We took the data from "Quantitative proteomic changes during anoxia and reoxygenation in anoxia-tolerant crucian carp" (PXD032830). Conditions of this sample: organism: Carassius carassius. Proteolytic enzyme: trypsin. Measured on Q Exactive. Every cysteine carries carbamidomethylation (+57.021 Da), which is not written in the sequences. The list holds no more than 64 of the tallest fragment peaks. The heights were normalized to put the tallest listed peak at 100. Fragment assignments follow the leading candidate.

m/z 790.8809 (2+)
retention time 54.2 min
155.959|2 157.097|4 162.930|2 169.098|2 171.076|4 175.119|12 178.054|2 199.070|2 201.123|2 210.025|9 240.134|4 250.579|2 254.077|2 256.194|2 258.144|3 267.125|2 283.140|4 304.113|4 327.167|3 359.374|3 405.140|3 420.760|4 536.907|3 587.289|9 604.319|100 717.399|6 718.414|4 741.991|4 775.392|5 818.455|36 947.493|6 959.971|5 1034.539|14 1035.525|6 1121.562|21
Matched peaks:
ion	m/z
b2	157.097
int. PA	169.098
y1	175.119
int. VT	201.123
b3-H2O	240.134
b3	258.144
int. PAN	283.140
int. TSD	304.113
b4-H2O	327.167
y5-NH3	587.289
y5	604.319
y6	717.399
y7	818.455
y8	947.493
y9	1034.539
y10	1121.562
What it could be:
#1 GVTSDSSETLPANFR: 99%
Elemental formula: C66H105N19O26; Precursor error: -0.4 ppm; Share of listed intensity explained: 78%; Bond coverage: 9 of 14; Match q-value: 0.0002; Order taken from the database: G1-V2, S4-D5, P11-F14